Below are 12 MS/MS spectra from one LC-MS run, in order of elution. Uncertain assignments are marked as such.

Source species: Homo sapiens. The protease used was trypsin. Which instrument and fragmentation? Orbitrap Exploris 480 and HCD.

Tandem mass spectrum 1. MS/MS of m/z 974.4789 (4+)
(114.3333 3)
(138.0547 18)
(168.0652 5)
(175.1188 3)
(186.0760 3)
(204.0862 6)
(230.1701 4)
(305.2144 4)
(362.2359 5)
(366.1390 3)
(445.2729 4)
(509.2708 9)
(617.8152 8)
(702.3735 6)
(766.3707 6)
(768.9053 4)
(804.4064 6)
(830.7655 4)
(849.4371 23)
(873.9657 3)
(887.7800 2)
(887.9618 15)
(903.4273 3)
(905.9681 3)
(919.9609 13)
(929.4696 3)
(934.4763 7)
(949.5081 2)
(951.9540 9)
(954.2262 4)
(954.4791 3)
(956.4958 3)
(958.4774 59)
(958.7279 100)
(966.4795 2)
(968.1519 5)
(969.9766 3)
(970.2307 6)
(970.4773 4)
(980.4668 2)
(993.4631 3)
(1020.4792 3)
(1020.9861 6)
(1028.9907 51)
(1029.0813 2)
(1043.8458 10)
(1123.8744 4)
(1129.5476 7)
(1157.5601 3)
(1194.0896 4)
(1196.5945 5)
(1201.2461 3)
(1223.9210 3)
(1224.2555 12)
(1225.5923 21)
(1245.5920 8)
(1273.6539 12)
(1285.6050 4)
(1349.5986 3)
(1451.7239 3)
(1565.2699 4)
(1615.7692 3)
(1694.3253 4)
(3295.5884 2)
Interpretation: [+304.2071]-GM[+15.9949]P[+15.9949]GSP[+15.9949]GGPGSDGK[+304.2071]PGPP[+15.9949]GSQGESGRP[+15.9949]GPPGPSGPR, 20%; else [+304.2071]-GM[+15.9949]P[+15.9949]GSP[+15.9949]GGPGSDGK[+304.2071]PGPP[+15.9949]GSQGESGRPGPP[+15.9949]GPSGPR, 15%
Localization is not certain.
Observed mass: 3893.886 Da
Assigned peaks, assuming the first: 175.1188: y1 | 934.4763: y10 | 617.8152: y13^2+ | 903.4273: y19^2+ | 951.9540: y20^2+ | 980.4668: y21^2+ | 1028.9907: y22^2+ | 1273.6539: y24^2+ | 849.4371: y24^3+ | 887.7800: y25^3+ | 1451.7239: y28^2+ | 968.1519: y28^3+ | 1565.2699: y31^2+ | 1043.8458: y31^3+ | 1129.5476: y34^3+ | 362.2359: b1 | 509.2708: b2 | 766.3707: b5 | 993.4631: b8 | 1349.5986: b12 | 919.9609: b14^2+ | 804.4064: y9-NH3 | 1020.4792: y22-NH3^2+ | 445.2729: b2-CH4SO | 702.3735: b5-CH4SO | 929.4696: b8-CH4SO | 1285.6050: b12-CH4SO | 958.4774: precursor-CH4SO^4+ | 969.9766: precursor-H2O^4+ | 305.2144: whole tag | 958.7279: precursor-CH4SO^4+ iso1 | 970.2307: precursor-H2O^4+ iso1 | 970.4773: precursor-H2O^4+ iso2 | 1020.9861: y22-NH3^2+ iso1

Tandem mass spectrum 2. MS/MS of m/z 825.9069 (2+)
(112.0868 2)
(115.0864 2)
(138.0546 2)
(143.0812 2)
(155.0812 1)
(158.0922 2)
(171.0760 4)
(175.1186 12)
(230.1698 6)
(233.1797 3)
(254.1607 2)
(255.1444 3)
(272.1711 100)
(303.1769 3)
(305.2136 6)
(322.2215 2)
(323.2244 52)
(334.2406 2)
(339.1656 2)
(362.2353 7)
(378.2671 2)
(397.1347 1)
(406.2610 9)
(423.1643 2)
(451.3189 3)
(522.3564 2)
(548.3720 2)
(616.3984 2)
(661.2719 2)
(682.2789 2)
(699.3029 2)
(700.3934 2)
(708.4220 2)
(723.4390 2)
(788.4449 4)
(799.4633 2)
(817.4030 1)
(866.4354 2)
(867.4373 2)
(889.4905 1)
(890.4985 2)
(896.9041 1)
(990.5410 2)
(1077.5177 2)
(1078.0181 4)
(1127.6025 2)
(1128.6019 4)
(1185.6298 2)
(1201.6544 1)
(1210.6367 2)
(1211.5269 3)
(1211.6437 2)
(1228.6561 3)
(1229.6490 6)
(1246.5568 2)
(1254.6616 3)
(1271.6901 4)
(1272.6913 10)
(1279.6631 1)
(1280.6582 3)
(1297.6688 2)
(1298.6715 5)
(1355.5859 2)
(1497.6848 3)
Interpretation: [+304.2071]-TPLGDTTHTC[+47.9847]PR, 90%
Observed mass: 1649.799 Da
Assigned peaks: 175.1186: y1 | 272.1711: y2 | 423.1643: y3 | 661.2719: y5 | 406.2610: b1 | 616.3984: b3 | 788.4449: b5 | 889.4905: b6 | 990.5410: b7 | 1127.6025: b8 | 1228.6561: b9 | 158.0922: y1-NH3 | 254.1607: y2-H2O | 255.1444: y2-NH3 | 1210.6367: b9-H2O | 378.2671: a1 | 112.0868: R-NH3 immonium | 305.2136: whole tag | 1211.6437: b9-H2O iso1

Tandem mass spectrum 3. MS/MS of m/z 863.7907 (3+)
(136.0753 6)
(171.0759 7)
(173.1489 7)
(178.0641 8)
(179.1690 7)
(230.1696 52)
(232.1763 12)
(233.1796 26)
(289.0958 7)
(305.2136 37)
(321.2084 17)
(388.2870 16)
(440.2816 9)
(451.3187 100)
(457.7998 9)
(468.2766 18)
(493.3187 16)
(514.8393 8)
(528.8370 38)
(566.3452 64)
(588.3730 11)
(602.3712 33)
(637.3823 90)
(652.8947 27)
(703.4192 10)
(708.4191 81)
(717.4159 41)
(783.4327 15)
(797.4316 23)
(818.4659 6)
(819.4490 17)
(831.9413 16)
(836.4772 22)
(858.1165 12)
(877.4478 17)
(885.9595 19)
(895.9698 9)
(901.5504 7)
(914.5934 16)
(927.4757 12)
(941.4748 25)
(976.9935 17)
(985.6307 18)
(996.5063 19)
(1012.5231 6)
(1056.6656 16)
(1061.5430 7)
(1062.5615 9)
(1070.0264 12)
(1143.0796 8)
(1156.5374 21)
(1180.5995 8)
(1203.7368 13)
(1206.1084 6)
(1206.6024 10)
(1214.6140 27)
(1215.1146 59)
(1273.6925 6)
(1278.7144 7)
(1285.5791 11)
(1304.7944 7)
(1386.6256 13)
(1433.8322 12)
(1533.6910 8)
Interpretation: unidentified
Observed mass: 2588.350 Da

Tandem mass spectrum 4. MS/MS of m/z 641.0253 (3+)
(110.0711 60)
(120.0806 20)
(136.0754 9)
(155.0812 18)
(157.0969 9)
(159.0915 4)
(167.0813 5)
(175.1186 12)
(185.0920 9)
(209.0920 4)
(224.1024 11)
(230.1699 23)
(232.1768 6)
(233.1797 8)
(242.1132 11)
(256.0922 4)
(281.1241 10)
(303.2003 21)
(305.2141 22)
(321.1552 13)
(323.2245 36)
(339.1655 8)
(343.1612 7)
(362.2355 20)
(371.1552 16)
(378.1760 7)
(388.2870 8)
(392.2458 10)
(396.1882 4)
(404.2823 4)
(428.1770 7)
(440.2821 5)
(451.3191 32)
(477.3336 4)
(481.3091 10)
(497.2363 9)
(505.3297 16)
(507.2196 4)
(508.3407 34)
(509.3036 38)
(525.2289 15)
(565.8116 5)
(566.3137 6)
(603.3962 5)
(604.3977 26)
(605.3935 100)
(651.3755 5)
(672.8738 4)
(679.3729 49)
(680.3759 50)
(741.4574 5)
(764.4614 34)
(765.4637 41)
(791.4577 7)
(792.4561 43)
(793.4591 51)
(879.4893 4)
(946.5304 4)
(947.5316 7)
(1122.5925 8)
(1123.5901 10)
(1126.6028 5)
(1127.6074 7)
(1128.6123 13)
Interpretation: [+304.2071]-GFP[+15.9949]GLPGPSGEPGK[+304.2071], 75%
Observed mass: 1920.054 Da
Assigned peaks: 451.3191: y1 | 508.3407: y2 | 605.3935: y3 | 303.2003: y3^2+ | 791.4577: y5 | 362.2355: b1 | 509.3036: b2 | 679.3729: b4 | 792.4561: b5 | 946.5304: b7 | 481.3091: a2 | 651.3755: a4 | 764.4614: a5 | 224.1024: internal-GPS-H2O | 242.1132: internal-GPS | 339.1655: internal-PGPS | 371.1552: internal-PSGE | 396.1882: internal-PGPSG | 525.2289: internal-PGPSGE | 120.0806: F immonium | 305.2141: whole tag

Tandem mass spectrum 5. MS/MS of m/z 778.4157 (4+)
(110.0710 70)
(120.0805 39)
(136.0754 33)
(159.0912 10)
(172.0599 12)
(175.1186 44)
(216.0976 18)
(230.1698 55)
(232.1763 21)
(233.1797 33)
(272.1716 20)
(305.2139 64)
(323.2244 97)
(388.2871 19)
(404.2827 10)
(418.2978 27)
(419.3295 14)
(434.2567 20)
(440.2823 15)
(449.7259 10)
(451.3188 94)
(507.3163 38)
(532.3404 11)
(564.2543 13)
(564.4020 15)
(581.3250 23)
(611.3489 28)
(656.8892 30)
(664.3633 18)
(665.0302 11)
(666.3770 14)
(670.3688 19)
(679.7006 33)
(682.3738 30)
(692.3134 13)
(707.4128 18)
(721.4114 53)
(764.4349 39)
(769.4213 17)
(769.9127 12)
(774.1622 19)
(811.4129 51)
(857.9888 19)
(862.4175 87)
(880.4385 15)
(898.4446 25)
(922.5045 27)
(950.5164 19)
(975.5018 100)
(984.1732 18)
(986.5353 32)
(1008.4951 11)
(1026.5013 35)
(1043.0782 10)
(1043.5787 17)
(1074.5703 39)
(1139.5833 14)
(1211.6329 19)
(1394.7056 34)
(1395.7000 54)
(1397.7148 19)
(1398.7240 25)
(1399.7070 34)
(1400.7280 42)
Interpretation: [+304.2071]-EFTESQLQE[+14.0157]GK[+304.2071]HVIGLQMGSNR, 70%
Observed mass: 3109.634 Da
Assigned peaks: 175.1186: y1 | 564.2543: y5 | 692.3134: y6 | 862.4175: y8 | 975.5018: y9 | 1074.5703: y10 | 1211.6329: y11 | 922.5045: y14^2+ | 986.5353: y15^2+ | 1043.0782: y16^2+ | 434.2567: b1 | 581.3250: b2 | 682.3738: b3 | 811.4129: b4 | 898.4446: b5 | 1026.5013: b6 | 1139.5833: b7 | 950.5164: b11^2+ | 679.7006: b12^3+ | 769.4213: b15^3+ | 664.3633: b3-H2O | 880.4385: b5-H2O | 1008.4951: b6-H2O | 774.1622: precursor-NH3^4+ | 216.0976: internal-SQ | 110.0710: H immonium | 120.0805: F immonium | 305.2139: whole tag | 1043.5787: y16^2+ iso1

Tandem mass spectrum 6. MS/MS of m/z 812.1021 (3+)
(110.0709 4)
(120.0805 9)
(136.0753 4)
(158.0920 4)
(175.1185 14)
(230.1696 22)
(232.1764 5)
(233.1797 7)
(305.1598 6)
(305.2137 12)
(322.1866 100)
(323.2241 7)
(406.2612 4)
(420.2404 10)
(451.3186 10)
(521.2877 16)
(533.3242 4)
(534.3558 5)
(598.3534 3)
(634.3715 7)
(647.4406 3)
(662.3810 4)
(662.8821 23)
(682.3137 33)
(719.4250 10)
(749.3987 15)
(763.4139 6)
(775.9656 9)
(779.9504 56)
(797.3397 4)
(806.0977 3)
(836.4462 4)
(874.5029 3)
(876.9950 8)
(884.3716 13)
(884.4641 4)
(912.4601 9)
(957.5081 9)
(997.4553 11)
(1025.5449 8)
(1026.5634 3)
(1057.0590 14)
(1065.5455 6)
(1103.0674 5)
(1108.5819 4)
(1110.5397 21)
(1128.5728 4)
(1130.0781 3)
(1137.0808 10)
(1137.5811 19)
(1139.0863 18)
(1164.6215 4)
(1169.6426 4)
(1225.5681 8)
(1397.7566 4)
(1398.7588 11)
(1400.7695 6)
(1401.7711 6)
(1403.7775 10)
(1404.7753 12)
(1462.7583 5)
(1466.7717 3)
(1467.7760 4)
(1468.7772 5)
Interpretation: none found
Observed mass: 2433.284 Da

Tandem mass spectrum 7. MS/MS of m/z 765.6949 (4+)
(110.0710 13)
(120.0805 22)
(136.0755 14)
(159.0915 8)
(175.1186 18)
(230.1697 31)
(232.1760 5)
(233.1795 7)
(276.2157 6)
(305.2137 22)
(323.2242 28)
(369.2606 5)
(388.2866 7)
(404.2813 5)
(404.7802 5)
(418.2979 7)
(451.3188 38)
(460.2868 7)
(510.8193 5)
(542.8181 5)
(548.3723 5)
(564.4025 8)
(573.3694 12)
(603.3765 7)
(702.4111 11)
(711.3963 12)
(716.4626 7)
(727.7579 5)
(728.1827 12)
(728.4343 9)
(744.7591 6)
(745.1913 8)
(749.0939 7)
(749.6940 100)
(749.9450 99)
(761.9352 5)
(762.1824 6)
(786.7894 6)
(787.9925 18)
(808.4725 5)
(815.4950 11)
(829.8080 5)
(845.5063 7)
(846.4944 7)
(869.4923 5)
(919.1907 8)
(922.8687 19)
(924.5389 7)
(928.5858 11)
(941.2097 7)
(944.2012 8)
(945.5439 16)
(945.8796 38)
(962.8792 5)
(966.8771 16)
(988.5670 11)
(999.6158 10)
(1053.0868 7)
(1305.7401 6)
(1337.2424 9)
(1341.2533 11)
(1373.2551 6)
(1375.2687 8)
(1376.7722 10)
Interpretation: [+304.2071]-K[+304.2071]AM[+15.9949]EGAGTDE[+14.0157]K[+304.2071]ALIEILATR, 85%; else [+304.2071]-K[+304.2071]AM[+15.9949]EGAGTD[+14.0157]EK[+304.2071]ALIEILATR, 5%
Localization is not certain.
Observed mass: 3058.750 Da
Assigned peaks, assuming the first: 175.1186: y1 | 460.2868: y4 | 573.3694: y5 | 702.4111: y6 | 815.4950: y7 | 928.5858: y8 | 999.6158: y9 | 716.4626: y10^2+ | 787.9925: y11^2+ | 845.5063: y12^2+ | 924.5389: y14^2+ | 988.5670: y16^2+ | 1053.0868: y17^2+ | 369.2606: b1^2+ | 404.7802: b2^2+ | 542.8181: b4^2+ | 711.3963: b12^3+ | 749.0939: b13^3+ | 786.7894: b14^3+ | 829.8080: b15^3+ | 749.6940: precursor-CH4SO^4+ | 305.2137: whole tag | 749.9450: precursor-CH4SO^4+ iso1

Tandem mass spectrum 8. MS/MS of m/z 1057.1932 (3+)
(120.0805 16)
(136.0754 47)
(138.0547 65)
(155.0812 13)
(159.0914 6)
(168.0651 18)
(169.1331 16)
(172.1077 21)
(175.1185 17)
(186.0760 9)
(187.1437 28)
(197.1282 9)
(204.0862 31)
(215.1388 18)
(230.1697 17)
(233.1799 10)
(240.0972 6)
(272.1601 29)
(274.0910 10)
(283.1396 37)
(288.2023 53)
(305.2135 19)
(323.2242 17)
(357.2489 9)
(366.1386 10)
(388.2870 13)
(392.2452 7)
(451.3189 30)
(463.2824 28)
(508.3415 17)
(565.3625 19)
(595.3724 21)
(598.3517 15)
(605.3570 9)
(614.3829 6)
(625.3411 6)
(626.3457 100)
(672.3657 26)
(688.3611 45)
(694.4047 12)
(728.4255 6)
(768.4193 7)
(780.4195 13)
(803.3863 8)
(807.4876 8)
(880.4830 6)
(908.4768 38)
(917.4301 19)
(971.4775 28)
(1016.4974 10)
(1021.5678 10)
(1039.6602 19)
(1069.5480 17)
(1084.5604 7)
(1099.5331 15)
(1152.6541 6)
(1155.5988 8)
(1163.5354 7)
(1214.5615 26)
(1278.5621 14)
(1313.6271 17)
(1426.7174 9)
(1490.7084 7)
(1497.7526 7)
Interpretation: TLGLYGK[+304.2071]DQQEAALVDM[+15.9949]VNDGVEDLR, 90%
Observed mass: 3168.558 Da
Assigned peaks: 175.1185: y1 | 288.2023: y2 | 688.3611: y6 | 803.3863: y7 | 917.4301: y8 | 1016.4974: y9 | 1163.5354: y10 | 1278.5621: y11 | 1490.7084: y13 | 215.1388: b2 | 272.1601: b3 | 1152.6541: b8 | 1099.5331: y10-CH4SO | 1214.5615: y11-CH4SO | 1313.6271: y12-CH4SO | 1426.7174: y13-CH4SO | 1497.7526: y14-CH4SO | 197.1282: b2-H2O | 187.1437: a2 | 605.3570: internal-GK[+304.2071]D | 768.4193: internal-YGK[+304.2071]D | 136.0754: Y immonium | 305.2135: whole tag

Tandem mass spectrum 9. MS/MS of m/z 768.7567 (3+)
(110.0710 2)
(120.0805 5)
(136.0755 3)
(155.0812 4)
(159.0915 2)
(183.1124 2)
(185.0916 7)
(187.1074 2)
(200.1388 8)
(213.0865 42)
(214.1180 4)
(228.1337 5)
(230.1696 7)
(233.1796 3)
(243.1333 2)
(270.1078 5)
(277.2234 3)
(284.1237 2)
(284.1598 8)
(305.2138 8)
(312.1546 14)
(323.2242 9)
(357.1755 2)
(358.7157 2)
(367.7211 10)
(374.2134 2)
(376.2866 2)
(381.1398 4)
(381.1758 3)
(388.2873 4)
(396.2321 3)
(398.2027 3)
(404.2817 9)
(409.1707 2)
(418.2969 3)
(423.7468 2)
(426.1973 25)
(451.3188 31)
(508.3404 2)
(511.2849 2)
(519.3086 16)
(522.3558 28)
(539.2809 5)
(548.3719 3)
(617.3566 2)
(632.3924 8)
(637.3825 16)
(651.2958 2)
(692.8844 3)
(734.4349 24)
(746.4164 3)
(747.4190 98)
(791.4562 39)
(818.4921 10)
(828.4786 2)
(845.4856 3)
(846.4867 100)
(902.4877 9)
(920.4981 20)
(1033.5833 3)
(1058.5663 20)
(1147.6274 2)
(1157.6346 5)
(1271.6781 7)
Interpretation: unidentified
Observed mass: 2303.248 Da

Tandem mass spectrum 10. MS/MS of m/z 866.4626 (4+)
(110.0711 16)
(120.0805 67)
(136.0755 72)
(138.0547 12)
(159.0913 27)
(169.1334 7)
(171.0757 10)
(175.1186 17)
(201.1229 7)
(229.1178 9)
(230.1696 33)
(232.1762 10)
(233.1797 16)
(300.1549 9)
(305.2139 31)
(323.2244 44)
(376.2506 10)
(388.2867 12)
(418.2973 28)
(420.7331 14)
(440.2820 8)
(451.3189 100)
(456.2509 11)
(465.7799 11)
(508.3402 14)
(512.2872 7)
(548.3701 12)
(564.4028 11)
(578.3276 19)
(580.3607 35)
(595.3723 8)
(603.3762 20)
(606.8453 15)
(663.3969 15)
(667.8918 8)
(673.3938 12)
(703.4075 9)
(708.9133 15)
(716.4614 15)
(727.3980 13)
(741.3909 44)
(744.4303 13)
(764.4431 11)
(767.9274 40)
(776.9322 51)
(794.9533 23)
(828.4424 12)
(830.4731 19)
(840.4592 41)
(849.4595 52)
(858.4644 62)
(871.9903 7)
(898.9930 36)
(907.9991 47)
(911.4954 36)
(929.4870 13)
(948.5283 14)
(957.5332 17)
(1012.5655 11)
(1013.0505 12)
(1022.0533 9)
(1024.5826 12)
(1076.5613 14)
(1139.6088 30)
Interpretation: [+304.2071]-IK[+304.2071]W[+15.9949]GDAGAEYVVESTGVFTTM[+15.9949]EK[+304.2071], 65%
Observed mass: 3461.821 Da
Assigned peaks: 451.3189: y1 | 580.3607: y2 | 727.3980: y3 | 828.4424: y4 | 929.4870: y5 | 1076.5613: y6 | 418.2973: b1 | 776.9322: b9^2+ | 858.4644: b10^2+ | 907.9991: b11^2+ | 957.5332: b12^2+ | 1022.0533: b13^2+ | 663.3969: y3-CH4SO | 764.4431: y4-CH4SO | 1012.5655: y6-CH4SO | 667.8918: b7-H2O^2+ | 703.4075: b8-H2O^2+ | 767.9274: b9-H2O^2+ | 849.4595: b10-H2O^2+ | 898.9930: b11-H2O^2+ | 948.5283: b12-H2O^2+ | 1013.0505: b13-H2O^2+ | 201.1229: internal-VE-CO | 229.1178: internal-VE | 120.0805: F immonium | 136.0755: Y immonium | 159.0913: W immonium | 305.2139: whole tag

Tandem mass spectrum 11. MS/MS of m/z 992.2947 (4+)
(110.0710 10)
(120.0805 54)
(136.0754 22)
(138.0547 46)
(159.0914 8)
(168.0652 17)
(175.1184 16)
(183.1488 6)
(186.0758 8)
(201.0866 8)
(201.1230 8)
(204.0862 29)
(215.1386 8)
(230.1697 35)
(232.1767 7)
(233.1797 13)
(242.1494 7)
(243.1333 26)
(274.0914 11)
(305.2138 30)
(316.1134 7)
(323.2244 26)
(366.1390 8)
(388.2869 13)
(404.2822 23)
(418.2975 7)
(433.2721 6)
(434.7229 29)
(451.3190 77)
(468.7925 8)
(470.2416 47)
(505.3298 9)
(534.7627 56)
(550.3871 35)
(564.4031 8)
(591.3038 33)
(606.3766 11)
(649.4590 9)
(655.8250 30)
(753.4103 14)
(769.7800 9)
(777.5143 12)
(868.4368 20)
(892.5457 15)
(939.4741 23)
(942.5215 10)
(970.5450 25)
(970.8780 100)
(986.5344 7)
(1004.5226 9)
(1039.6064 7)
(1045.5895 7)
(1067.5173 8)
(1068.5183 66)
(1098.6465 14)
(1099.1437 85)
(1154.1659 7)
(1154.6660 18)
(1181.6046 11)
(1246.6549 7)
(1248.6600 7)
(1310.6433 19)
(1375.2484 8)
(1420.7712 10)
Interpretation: not identified
Observed mass: 3965.150 Da

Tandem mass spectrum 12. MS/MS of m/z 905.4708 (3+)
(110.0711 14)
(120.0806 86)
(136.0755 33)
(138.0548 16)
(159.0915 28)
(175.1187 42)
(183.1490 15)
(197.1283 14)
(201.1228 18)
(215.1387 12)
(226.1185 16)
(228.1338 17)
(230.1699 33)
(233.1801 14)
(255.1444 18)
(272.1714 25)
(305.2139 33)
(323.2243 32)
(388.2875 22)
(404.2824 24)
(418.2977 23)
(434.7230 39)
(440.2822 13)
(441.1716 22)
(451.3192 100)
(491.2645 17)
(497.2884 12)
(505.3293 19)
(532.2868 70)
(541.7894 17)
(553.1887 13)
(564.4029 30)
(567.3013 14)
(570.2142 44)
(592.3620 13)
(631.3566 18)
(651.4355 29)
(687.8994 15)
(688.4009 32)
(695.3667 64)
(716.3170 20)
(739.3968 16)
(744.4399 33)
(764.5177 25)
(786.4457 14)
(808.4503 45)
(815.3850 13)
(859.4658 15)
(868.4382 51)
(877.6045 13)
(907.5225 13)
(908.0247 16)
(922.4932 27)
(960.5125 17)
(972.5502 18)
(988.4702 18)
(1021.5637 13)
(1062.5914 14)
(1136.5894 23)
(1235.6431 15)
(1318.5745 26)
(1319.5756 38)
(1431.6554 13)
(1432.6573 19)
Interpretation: [+304.2071]-FDGALNVDLTEFQTN[+0.9840]LVPYPR, 99%
Observed mass: 2713.391 Da
Assigned peaks: 175.1187: y1 | 272.1714: y2 | 532.2868: y4 | 631.3566: y5 | 744.4399: y6 | 859.4658: y7 | 960.5125: y8 | 1235.6431: y10 | 695.3667: b4 | 808.4503: b5 | 922.4932: b6 | 1021.5637: b7 | 1136.5894: b8 | 255.1444: y2-NH3 | 120.0806: F immonium | 136.0755: Y immonium | 305.2139: whole tag